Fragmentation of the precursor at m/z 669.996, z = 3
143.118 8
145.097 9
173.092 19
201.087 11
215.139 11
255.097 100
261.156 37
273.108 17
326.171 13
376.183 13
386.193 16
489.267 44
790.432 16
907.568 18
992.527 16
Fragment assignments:
m/z 261.156: y2
m/z 376.183: y3
m/z 489.267: y4
m/z 790.432: y7
m/z 992.527: y9
m/z 273.108: b2
m/z 386.193: b3
m/z 255.097: b2-H2O
m/z 145.097: int(TA-CO)
m/z 173.092: int(TA)
m/z 201.087: int(AE)
m/z 215.139: int(IT)
Rank 1: [Acetyl]-TEITAEGNASTTTTVIDNK (0.90)
Modifications: acetylation on the N-terminus
Formula: C82H138N22O36
Calculated monoisotopic mass: 2006.9644 Da
Cleavages seen: 7 of 18
From protein: Triadin (Trdn, E9Q9K5)
Protein positions: 2-20
Taxon: Mus musculus
Residues the ladder does not order: T1-E2, T4-S10, T13-V15, N18-K19

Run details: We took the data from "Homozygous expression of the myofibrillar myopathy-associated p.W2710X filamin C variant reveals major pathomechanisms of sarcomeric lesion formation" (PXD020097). The biological material was derived from Mus musculus. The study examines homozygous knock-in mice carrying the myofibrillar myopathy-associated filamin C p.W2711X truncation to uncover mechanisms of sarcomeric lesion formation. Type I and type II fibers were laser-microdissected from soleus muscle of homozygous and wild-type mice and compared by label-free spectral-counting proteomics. Conditions of this sample: material: soleus muscle fiber sarcoplasm, laser-microdissected; extract: tryptic digest. The digest was prepared with trypsin. Data acquired on Q Exactive.